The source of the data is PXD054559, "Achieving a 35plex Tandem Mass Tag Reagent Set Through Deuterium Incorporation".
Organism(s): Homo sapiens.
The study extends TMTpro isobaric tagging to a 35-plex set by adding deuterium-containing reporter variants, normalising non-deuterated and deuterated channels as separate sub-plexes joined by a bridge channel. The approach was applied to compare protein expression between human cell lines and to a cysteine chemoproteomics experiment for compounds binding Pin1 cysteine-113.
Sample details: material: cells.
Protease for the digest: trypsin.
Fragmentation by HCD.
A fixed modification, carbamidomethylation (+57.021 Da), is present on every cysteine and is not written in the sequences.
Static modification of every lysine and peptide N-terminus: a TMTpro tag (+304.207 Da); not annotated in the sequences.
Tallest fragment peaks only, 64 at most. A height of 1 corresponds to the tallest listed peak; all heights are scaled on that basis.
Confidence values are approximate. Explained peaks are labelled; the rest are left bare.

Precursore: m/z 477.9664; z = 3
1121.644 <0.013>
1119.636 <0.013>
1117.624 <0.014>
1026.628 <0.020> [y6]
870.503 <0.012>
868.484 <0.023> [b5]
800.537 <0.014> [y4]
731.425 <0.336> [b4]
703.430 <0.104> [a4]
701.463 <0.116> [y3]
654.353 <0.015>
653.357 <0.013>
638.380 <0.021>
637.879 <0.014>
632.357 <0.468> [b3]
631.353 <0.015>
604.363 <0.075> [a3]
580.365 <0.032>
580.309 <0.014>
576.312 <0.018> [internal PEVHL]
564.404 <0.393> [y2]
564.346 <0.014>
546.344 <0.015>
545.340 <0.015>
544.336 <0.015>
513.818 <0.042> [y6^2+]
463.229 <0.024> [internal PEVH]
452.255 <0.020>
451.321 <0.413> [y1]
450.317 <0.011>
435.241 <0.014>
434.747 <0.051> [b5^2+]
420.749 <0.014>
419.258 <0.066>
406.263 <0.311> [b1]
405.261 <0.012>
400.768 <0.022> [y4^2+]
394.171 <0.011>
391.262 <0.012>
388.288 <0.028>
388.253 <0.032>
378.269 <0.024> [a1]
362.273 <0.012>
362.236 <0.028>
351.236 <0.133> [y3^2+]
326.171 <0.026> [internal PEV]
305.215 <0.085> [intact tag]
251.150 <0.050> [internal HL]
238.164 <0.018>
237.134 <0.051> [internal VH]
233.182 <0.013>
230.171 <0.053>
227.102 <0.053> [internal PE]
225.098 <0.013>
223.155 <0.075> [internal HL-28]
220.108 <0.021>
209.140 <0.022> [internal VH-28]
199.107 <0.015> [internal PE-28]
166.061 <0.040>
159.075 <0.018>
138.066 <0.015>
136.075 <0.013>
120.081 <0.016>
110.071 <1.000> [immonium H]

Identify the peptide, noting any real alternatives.
TPEVHLK (almost certain)

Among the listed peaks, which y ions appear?
y1, y2, y3, y4 and y6.